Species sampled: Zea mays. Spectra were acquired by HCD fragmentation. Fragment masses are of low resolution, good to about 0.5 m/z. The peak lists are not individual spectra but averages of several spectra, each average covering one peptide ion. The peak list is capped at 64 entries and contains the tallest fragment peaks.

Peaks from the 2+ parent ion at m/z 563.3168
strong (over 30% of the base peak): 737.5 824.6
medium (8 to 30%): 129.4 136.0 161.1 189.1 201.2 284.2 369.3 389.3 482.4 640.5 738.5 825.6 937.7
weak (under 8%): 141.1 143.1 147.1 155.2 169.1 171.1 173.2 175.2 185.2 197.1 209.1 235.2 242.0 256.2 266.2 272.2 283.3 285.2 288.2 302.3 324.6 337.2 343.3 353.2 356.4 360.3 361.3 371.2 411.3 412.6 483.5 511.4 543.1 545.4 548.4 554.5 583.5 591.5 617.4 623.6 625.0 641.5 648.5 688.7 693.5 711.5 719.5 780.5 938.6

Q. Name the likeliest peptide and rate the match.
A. TSLSPGTPLPR
Certainty: 99%

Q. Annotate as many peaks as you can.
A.
  161.1 a2
  175.2 y1
  189.1 b2
  272.2 y2
  284.2 b3-H2O
  302.3 b3
  369.3 y7 2+
  371.2 b4-H2O
  389.3 b4
  482.4 y4
  483.5 y4 isotope
  583.5 y5
  640.5 y6
  641.5 y6 isotope
  719.5 y7-H2O
  737.5 y7
  738.5 y7 isotope
  824.6 y8
  825.6 y8 isotope
  937.7 y9
  938.6 y9 isotope

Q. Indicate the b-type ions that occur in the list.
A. b2, b3 and b4.

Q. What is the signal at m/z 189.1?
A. The identity of the m/z 189.1 peak is b2: the first 2 residues (TS), charge 1+.